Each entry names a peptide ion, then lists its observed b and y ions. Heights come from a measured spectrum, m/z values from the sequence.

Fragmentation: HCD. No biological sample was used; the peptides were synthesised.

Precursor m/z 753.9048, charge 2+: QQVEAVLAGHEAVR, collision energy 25
175.1190|0.186 y1+
257.1244|0.395 b2+
345.2245|0.047 y3+
356.1928|0.163 b3+
474.2671|0.047 y4+
485.2354|0.047 b4+
511.7907|0.047 y10++
556.2725|0.140 b5+
611.3260|0.140 y5+
625.8462|0.163 y12++
655.3409|0.070 b6+
668.3475|0.791 y6+
689.8755|0.047 y13++
739.3846|0.744 y7+
768.4250|0.163 b7+
839.4622|0.140 b8+
852.4686|1.000 y8+
951.5370|0.442 y9+
1022.5742|0.395 y10+
1151.6167|0.698 y11+
1250.6852|0.604 y12+

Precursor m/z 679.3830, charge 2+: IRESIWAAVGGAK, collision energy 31
147.1128|1.000 y1+
218.1499|0.333 y2+
275.1714|0.333 y3+
332.1928|1.000 y4+
428.7374|0.167 b7++
431.2613|0.333 y5+
464.2560|0.333 b8++
502.2984|0.333 y6+
573.3355|0.167 y7+
759.4148|0.167 y8+
785.4304|0.167 b6+
856.4676|0.333 b7+
927.5047|0.833 b8+
1026.5731|0.500 b9+
1083.5946|0.167 b10+
1140.6160|0.333 b11+
1211.6531|0.333 b12+

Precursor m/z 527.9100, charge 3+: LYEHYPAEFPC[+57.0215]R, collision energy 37
175.1190|0.280 y1+
216.6048|0.210 y3++
277.1547|0.050 b2+
290.1390|0.020 y4++
335.1496|0.180 y2+
402.1898|0.040 b6++
432.2024|1.000 y3+
543.2562|0.200 b4+
579.2708|0.350 y4+
706.3195|0.310 b5+
708.3134|0.180 y5+
779.3505|0.100 y6+
874.4094|0.070 b7+
876.4033|0.430 y7+
1003.4520|0.040 b8+
1039.4666|0.070 y8+

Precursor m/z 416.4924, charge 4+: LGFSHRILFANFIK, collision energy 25
147.1128|0.300 y1+
171.1128|0.050 b2+
204.1363|0.070 y3++
260.1969|0.220 y2+
261.1577|0.040 y4++
271.1573|0.010 b7+++
308.8520|0.070 b8+++
349.6903|0.170 b6++
357.8748|0.030 b9+++
406.2323|0.410 b7++
407.2653|0.260 y3+
419.5681|0.020 b11+++
420.2521|0.020 y10+++
449.2628|0.190 y11+++
462.7743|0.560 b8++
498.2856|0.090 y12+++
506.2856|0.030 b13+++
517.2928|1.000 y13+++
521.3082|0.340 y4+
536.3085|0.590 b9++
561.3452|0.050 y9++
571.8271|0.400 b10++
592.3453|0.190 y5+
628.8486|0.240 b11++
629.8746|0.160 y10++
673.3906|0.360 y11++
698.3733|0.060 b6+
702.3828|0.020 b12++
739.4138|0.110 y6+
811.4573|0.060 b7+
924.5414|0.060 b8+

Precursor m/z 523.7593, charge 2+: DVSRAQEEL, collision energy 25
215.1026|0.350 b2+
302.1347|0.090 b3+
373.1956|0.020 y6++
416.7116|0.160 y7++
466.2458|0.010 y8++
657.3315|0.020 b6+
745.3839|0.200 y6+
832.4159|1.000 y7+

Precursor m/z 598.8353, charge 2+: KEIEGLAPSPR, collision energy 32
175.1190|0.100 y1+
258.1448|0.180 b2+
272.1717|0.060 y2+
359.2037|0.030 y3+
371.2289|0.210 b3+
456.2565|0.500 y4+
500.2715|0.110 b4+
527.2936|0.470 y5+
534.7878|0.010 y10++
557.2930|0.040 b5+
640.3777|0.150 y6+
670.3770|0.100 b6+
697.3992|0.870 y7+
741.4141|0.120 b7+
826.4418|0.820 y8+
925.4989|0.030 b9+
939.5258|1.000 y9+
1068.5684|0.630 y10+

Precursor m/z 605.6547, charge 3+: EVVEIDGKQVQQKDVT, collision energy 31
120.0655|0.233 y1+
219.1339|0.070 y2+
229.1183|1.000 b2+
328.1867|0.093 b3+
457.2293|0.116 b4+
462.2558|0.140 y4+
537.3011|0.035 y9++
565.8118|0.244 y10++
570.3134|0.012 b5+
590.3144|0.105 y5+
623.3253|0.465 y11++
679.8674|0.570 y12++
718.3730|0.081 y6+
744.3887|0.512 y13++
793.9229|0.430 y14++
817.4414|0.070 y7+
870.4567|0.035 b8+
945.5000|0.058 y8+
998.5153|0.023 b9+
1130.6165|0.035 y10+
1245.6433|0.035 y11+

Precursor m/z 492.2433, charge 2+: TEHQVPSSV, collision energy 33
118.0863|0.300 y1+
205.1183|0.440 y2+
231.0975|0.020 b2+
292.1503|0.060 y3+
298.1454|0.020 b5++
346.6718|0.040 b6++
368.1565|0.270 b3+
389.2031|0.270 y4+
433.7038|0.010 b8++
496.2150|0.820 b4+
595.2834|1.000 b5+
692.3362|0.030 b6+
779.3682|0.050 b7+
866.4003|0.040 b8+

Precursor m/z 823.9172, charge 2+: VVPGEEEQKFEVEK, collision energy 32
147.1128|0.060 y1+
199.1441|0.050 b2+
276.1554|0.060 y2+
375.2238|0.040 y3+
504.2664|0.030 y4+
583.2904|0.010 y9++
647.8117|0.020 y10++
651.3348|0.040 y5+
676.3224|0.090 y11++
724.8488|1.000 y12++
774.3831|0.030 y13++
779.4298|0.040 y6+
907.4883|0.030 y7+
1036.5310|0.040 y8+
1165.5735|0.040 y9+
1294.6161|0.020 y10+
1351.6376|0.040 y11+
1448.6903|0.130 y12+

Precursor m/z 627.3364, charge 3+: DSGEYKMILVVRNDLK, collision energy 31
147.1128|0.430 y1+
203.0663|0.040 b2+
260.0877|0.030 b3+
260.1969|0.690 y2+
389.1303|0.070 b4+
552.1936|0.040 b5+
600.8603|0.070 y10++
618.3207|0.080 b11++
664.9078|0.120 y11++
744.4363|0.080 y6+
746.4395|0.160 y12++
753.3927|0.170 b13++
810.9061|1.000 b14++
839.4714|0.160 y14++
843.5047|0.100 y7+
924.4131|0.080 b8+
956.5887|0.050 y8+
1037.4972|0.030 b9+

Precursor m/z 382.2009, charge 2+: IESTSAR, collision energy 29
175.1190|0.130 y1+
243.1339|0.180 b2+
246.1561|0.010 y2+
333.1881|0.060 y3+
434.2358|0.070 y4+
521.2678|1.000 y5+
650.3104|0.530 y6+

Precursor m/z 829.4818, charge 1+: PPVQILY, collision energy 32
182.0812|0.050 y1+
195.1128|0.050 b2+
294.1812|0.250 b3+
422.2398|1.000 b4+
535.3239|0.690 b5+
648.4079|0.480 b6+
732.4291|0.050 y6+

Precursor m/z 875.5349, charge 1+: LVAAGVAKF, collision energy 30
213.1598|0.220 b2+
284.1969|0.360 b3+
294.1812|0.420 y2+
355.2340|0.340 b4+
365.2183|0.550 y3+
412.2554|1.000 b5+
511.3239|0.710 b6+
521.3082|0.360 y5+
582.3610|0.280 b7+
592.3453|0.370 y6+
663.3824|0.280 y7+

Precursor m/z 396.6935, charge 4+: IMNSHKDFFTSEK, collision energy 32
147.1128|1.000 y1+
182.0974|0.030 y3++
245.1318|0.100 b2+
276.1554|0.260 y2+
363.1874|0.810 y3+
380.1891|0.060 y9+++
464.2351|0.830 y4+
501.2505|0.090 y8++
569.7800|0.140 y9++
611.3035|0.190 y5+
613.2960|0.180 y10++
670.3175|0.170 y11++
758.3719|0.140 y6+
873.3989|0.220 y7+
1001.4938|0.190 y8+